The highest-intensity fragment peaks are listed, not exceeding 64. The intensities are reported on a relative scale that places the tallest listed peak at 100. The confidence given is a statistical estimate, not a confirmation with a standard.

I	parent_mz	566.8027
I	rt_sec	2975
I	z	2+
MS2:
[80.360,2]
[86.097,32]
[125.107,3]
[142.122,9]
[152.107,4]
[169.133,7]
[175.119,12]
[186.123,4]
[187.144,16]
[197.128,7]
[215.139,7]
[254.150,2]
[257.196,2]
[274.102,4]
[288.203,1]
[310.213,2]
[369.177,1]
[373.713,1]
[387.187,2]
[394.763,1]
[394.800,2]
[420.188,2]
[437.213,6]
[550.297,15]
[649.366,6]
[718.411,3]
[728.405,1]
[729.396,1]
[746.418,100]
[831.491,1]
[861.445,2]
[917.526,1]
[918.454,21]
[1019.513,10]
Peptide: IKEFVEDPR
Est. probability: 55%
Next best: other (45%)
Measured neutral mass: 1131.591 Da
Peak assignments:
86.097 → immonium L/I
175.119 → y1
373.713 → b6++
437.213 → y7-H2O++
728.405 → b6-H2O
729.396 → b6-NH3
746.418 → b6
861.445 → b7
1019.513 → y8

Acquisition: Sample origin: Schistosoma mansoni. The sample: material: esophageal fragment of adult worm; time: adult, 45 days after mouse infection. Protease for the digest: trypsin. The instrument was Q Exactive HF.